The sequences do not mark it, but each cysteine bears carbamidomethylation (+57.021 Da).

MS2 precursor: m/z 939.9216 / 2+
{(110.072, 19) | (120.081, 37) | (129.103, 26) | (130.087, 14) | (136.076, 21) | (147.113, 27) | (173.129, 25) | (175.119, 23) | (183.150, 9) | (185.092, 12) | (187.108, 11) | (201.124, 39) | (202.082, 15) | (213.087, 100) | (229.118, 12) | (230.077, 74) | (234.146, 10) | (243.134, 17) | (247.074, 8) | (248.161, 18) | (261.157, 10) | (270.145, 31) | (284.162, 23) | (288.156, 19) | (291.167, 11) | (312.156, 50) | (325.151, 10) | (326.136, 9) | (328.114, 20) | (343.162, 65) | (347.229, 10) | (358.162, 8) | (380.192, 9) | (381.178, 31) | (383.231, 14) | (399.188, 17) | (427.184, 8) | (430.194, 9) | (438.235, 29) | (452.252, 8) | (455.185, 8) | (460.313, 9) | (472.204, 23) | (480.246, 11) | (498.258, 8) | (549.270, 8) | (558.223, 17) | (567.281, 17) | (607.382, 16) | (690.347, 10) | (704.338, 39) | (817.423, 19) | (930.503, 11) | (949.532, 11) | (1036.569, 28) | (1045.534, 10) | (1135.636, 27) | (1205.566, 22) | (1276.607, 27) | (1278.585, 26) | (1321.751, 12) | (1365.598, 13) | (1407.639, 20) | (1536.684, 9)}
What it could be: {"NDLEMACDILHEFGSK": 0.99}
Modifications: only the fixed ones | Formula: C79H123N21O28S2 | Calculated monoisotopic mass: 1877.8288 Da | Precursor mass error: -0.1 ppm | Matched intensity: 49% | Bonds covered: 14 of 15 | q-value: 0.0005 | Observed mass: 1877.829 Da
Peak identities: immonium H (110.072) | immonium F (120.081) | y1-H2O (129.103) | y1-NH3 (130.087) | y1 (147.113) | int. DL-CO (201.124) | a2 (202.082) | int. DL (229.118) | b2 (230.077) | y2 (234.146) | int. LE (243.134) | y3 (291.167) | b3-H2O (325.151) | b3-NH3 (326.136) | b3 (343.162) | int. DLE (358.162) | int. LHE (380.192) | y4 (438.235) | b4 (472.204) | y5-H2O (549.270) | y5 (567.281) | y6 (704.338) | y7 (817.423) | y8 (930.503) | y9 (1045.534) | y10 (1205.566) | y11 (1276.607) | y12 (1407.639) | y13 (1536.684)

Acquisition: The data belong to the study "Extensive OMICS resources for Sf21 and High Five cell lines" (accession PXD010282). Organisms in this study: Spodoptera frugiperda and Trichoplusia ni. Sample details: strain: Sf21; material: cells; extract: tryptic peptides, high pH reversed-phase prefractionated; method: MaxQuant Andromeda peak list, HCD FTMS. Proteolysis was carried out with trypsin. Processing: isotope clusters collapsed and converted to charge 1; other peaks left as measured.